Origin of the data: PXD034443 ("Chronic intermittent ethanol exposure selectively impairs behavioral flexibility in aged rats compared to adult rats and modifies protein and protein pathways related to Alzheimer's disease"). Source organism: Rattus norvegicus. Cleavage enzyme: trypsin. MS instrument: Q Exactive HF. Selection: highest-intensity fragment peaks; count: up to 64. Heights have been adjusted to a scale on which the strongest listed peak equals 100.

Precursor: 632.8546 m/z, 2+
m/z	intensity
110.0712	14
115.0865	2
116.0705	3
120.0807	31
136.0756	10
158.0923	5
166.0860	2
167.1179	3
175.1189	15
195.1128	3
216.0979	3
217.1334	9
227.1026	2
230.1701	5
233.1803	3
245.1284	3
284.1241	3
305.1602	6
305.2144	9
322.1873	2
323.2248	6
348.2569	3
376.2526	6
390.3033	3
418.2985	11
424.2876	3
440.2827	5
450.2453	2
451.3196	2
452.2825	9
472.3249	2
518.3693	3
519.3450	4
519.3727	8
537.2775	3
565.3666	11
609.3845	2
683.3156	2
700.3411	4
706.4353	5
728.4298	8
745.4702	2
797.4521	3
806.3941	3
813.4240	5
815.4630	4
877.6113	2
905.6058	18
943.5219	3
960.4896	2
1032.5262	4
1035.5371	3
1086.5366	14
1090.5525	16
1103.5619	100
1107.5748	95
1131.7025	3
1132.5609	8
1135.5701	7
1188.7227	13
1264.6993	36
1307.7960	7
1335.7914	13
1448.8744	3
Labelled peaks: parent at 1264.6993, immonium F at 120.0807, y1 at 175.1189, b2 at 565.3666, immonium Y at 136.0756, b1 at 452.2825, intact tag at 305.2144, b3 at 728.4298, y2-NH3 at 305.1602, y1-NH3 at 158.0923, y6 at 813.4240, y5 at 700.3411, b4 at 815.4630, b4-H2O at 797.4521, b5 at 943.5219, y4 at 537.2775, a1 at 424.2876, y5-NH3 at 683.3156, y2 at 322.1873, y3 at 450.2453
Candidate peptides:
- (+304.21)-FLYSQFR | 99%
Formula: C55[13C]7H90N12[15N]2O14; Monoisotopic mass: 1263.6936 Da; Precursor error: +0.8 ppm; Share of listed intensity explained: 29%